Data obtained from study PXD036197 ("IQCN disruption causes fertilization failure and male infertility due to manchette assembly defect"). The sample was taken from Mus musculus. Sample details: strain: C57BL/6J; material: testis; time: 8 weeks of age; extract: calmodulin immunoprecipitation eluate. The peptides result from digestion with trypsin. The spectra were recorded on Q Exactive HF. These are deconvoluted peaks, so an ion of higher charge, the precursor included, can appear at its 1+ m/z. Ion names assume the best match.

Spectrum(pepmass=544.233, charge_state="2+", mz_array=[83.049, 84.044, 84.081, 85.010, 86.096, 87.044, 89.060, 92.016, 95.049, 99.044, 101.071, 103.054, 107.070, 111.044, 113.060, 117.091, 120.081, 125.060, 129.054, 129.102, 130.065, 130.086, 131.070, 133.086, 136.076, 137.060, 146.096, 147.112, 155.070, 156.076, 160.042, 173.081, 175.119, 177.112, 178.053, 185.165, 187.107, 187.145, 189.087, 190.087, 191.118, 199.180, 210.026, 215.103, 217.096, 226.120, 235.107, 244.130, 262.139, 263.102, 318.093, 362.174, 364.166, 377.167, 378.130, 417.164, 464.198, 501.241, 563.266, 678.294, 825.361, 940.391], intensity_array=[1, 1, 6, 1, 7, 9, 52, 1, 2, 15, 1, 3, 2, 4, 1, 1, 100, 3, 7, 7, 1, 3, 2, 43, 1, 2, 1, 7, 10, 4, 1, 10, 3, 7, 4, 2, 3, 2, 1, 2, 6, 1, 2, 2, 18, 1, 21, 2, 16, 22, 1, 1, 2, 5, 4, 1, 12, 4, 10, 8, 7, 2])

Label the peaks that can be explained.
84.081 immonium K-NH3, 120.081 immonium F, 129.102 y1-H2O, 130.086 y1-NH3, 147.112 y1, 187.107 internal VS, 215.103 internal DV, 235.107 a2, 244.130 y2-H2O, 262.139 y2, 263.102 b2, 318.093 internal SDD, 377.167 y3, 378.130 internal DFD, 417.164 internal DVSD, 464.198 y4, 563.266 y5, 678.294 y6, 825.361 y7, 940.391 y8

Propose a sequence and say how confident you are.
FDFDVSDDK [99%]

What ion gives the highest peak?
The ion observed at m/z 120.081 is immonium F. It represents the immonium ion of phenylalanine.

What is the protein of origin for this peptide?
Steroid 17-alpha-hydroxylase/17,20 lyase (Cyp17a1, P27786), residues 462 to 470.